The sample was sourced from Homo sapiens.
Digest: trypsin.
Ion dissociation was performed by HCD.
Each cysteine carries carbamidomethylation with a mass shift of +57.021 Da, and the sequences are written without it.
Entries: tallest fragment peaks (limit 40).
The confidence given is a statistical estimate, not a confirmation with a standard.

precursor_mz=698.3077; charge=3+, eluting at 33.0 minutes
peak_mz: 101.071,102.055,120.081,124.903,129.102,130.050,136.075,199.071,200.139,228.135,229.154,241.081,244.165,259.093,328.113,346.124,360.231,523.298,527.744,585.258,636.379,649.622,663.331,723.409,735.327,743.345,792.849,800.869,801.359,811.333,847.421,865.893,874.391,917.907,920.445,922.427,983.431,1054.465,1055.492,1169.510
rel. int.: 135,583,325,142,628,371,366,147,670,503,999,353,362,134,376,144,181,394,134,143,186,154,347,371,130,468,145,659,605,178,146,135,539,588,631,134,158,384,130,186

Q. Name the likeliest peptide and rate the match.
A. (ac)-SESFDCAKCNESLYGRK
Match confidence: 99%

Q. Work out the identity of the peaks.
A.
102.055  a1
120.081  imm(F)
129.102  y1-H2O
130.050  b1
136.075  imm(Y)
200.139  internal AK
241.081  b2-H2O
259.093  b2
328.113  b3-H2O
346.124  b3
360.231  y3
523.298  y4
636.379  y5
663.331  y11++
723.409  y6
743.345  y12++
800.869  y13++
865.893  y14-NH3++
874.391  y14++
917.907  y15++

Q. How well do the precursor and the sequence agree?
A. Since the calculated m/z is 698.3069, the error works out to +1.1 ppm.